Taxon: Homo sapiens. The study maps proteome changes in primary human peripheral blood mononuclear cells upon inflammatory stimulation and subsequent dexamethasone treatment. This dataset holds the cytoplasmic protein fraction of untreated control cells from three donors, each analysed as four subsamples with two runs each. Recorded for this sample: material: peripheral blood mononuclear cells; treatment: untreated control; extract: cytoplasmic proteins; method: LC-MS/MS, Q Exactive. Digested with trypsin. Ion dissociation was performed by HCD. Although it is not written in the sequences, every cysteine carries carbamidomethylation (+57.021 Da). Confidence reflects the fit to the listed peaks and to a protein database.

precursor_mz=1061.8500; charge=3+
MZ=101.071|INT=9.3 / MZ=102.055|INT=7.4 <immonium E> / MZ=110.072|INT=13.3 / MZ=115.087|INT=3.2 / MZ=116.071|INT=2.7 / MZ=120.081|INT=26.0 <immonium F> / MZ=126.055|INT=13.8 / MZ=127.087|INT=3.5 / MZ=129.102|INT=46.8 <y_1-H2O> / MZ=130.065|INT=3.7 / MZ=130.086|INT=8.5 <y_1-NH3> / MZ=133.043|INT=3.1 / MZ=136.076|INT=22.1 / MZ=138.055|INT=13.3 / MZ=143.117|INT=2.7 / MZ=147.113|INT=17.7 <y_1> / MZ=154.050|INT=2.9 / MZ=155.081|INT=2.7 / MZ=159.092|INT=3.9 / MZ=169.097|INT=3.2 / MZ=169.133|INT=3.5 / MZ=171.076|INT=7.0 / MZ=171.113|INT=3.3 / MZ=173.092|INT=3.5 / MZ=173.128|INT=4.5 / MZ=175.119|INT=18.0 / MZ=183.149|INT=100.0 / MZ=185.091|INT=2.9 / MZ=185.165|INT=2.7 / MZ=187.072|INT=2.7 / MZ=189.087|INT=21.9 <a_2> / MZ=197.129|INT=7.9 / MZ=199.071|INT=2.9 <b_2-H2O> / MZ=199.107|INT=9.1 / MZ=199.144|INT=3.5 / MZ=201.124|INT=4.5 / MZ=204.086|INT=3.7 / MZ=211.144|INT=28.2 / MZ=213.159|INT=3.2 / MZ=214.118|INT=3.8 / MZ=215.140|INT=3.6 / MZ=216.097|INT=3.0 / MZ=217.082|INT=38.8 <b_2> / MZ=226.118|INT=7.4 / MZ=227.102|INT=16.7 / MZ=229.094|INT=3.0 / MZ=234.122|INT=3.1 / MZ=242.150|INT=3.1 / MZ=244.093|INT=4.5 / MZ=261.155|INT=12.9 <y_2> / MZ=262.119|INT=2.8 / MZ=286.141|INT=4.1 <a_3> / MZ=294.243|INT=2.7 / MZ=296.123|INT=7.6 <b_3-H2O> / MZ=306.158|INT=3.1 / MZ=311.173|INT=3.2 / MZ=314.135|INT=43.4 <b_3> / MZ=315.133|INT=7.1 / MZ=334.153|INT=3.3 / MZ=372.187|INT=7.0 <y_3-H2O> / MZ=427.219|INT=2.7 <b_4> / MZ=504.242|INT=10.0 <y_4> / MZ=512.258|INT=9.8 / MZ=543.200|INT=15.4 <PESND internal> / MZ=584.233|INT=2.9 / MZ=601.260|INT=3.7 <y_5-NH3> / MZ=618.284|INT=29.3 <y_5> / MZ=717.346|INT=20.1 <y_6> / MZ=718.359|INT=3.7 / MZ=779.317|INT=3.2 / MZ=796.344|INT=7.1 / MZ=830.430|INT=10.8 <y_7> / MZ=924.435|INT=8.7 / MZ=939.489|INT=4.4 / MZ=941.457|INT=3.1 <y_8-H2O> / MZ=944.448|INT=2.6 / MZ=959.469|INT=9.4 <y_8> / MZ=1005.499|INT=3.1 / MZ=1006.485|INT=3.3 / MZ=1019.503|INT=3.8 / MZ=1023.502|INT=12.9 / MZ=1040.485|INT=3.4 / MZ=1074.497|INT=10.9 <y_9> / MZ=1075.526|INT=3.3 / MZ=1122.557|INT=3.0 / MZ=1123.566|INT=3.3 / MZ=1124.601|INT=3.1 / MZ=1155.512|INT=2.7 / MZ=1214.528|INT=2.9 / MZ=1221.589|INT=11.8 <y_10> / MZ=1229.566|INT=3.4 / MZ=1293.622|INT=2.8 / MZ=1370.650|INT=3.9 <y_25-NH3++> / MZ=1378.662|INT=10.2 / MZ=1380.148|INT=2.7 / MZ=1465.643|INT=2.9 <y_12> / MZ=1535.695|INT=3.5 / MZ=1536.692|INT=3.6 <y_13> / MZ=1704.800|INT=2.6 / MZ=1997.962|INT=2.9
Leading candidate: SEPIPESNDGPVKVVVAEN[+0.9840]FDEIVNNENK
Posterior probability: 0.80
Next best: SEPIPESN[+0.9840]DGPVKVVVAENFDEIVNNENK (0.10); SEPIPESNDGPVKVVVAENFDEIVNNENK with an M+1 precursor (0.10)
Protein match: Protein disulfide-isomerase A3 (PDIA3, P30101)
Protein's organism: Homo sapiens
Neutral mass: 3182.528 Da